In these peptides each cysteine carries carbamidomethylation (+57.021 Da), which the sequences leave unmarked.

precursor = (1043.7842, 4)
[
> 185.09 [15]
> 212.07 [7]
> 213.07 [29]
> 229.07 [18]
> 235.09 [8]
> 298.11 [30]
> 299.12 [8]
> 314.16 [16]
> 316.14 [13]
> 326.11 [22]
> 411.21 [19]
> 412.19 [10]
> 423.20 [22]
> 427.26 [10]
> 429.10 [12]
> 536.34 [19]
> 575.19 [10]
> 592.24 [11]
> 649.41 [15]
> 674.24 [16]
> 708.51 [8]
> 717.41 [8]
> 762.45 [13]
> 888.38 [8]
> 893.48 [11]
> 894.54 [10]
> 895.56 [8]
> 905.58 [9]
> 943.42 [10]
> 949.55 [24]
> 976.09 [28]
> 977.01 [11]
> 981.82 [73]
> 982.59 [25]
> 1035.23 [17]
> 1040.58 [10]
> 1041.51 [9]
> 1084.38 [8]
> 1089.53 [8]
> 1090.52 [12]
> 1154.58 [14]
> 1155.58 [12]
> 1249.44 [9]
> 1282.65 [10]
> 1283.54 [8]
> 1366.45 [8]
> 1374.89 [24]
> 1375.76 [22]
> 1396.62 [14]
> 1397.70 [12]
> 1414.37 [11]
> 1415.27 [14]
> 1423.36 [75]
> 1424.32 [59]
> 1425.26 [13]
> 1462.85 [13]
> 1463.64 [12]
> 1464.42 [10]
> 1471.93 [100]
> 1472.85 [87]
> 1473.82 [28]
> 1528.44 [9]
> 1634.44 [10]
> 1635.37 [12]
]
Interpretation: NNSLYVLTPDLPPPSSSSHAGALQESLNQNFMLIITHR(+10) [0.99]
Elemental formula: C177[13C]6H289N47[15N]4O58S | Calculated mass: 4171.1036 Da | Protein: FAS-associated factor 1 (FAF1, Q9UNN5) | Residues: 164-201 | Species: Homo sapiens | Observed mass: 4171.108 Da
Interpreted peaks: y1 = 185.09; y3 = 423.20; y4 = 536.34; y5 = 649.41; y6 = 762.45; y7 = 893.48; y8 = 1040.58; y9 = 1154.58; y10 = 1282.65; y11 = 1396.62; y25 2+ = 1374.89; y26 2+ = 1423.36; y27 2+ = 1471.93; y27 3+ = 981.82; y28 2+ = 1528.44; y30 2+ = 1634.44; b2 = 229.07; b3 = 316.14; b4 = 429.10; b5 = 592.24; b8 = 905.58; y25-NH3 2+ = 1366.45; y26-H2O 2+ = 1414.37; y27-H2O 2+ = 1462.85; b3-H2O = 298.11; b4-H2O = 411.21; b5-NH3 = 575.19; b6-NH3 = 674.24; b8-NH3 = 888.38; a10 = 1089.53; y9 13C = 1155.58; y10 13C = 1283.54; y11 13C = 1397.70

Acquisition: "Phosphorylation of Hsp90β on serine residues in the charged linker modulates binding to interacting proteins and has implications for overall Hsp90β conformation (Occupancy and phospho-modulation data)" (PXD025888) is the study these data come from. Species: Homo sapiens. Data were collected on Orbitrap Fusion. MS2 resolution: low (0.5 m/z tolerance).